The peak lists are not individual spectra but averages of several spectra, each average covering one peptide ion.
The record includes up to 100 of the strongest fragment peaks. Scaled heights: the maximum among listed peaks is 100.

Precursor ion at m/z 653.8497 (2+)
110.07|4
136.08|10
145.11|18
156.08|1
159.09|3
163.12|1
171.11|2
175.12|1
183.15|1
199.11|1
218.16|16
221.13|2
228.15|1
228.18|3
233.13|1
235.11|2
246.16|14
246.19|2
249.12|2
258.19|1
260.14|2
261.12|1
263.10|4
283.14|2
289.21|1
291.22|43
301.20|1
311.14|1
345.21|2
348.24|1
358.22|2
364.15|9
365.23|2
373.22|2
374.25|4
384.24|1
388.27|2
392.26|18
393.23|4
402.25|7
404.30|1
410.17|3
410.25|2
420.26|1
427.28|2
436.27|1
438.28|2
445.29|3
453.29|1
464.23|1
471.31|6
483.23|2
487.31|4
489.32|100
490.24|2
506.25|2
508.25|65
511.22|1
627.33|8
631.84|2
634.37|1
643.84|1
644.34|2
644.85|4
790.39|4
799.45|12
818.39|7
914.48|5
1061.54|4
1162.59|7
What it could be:
* (itraq4)-TFDFYPTK(itraq4) | secure, 99%
Mods: an iTRAQ 4-plex tag on the N-terminus and an iTRAQ 4-plex tag on K8
Calculated monoisotopic mass: 1305.6849 Da
Backbone bonds with an ion: 6 of 7
Protein match: P-type sodium-transporting ATPase4 (ATP4, A0A143ZZK9)
Position in protein: 485-492
Interpreted peaks:
136.08  immonium Y
145.11  whole tag
171.11  int PT-28
199.11  int PT
218.16  a1
233.13  int YP-28
235.11  int FD-28
246.16  b1
261.12  int YP
263.10  int FD
283.14  int FY-28
291.22  y1
311.14  int FY
365.23  a2
374.25  y2-18
392.26  y2
393.23  b2
410.17  int FDF
471.31  y3-18
489.32  y3
490.24  b3-18
508.25  b3
634.37  y4-18
644.85  parent-18^2+
790.39  a5
799.45  y5
818.39  b5
914.48  y6
1061.54  y7

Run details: Species sampled: Plasmodium falciparum. Ion dissociation was performed by HCD.